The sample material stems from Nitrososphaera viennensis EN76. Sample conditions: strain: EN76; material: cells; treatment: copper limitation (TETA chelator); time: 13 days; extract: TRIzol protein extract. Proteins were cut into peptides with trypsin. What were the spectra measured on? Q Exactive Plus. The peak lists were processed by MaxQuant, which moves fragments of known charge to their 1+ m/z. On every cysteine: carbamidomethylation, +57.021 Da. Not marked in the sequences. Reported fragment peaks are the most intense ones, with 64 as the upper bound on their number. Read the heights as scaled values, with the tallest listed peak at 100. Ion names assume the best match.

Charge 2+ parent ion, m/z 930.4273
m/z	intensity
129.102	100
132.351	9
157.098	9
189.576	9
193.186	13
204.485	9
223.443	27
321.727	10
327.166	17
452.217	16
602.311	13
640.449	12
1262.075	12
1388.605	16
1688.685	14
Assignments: y4 452.217 | b2 +GV 157.098 | b6 602.311 | b4-H2O 327.166 | a2 129.102
Candidates:
- GVSTKEYYDDIHSSMK (prob. 60%)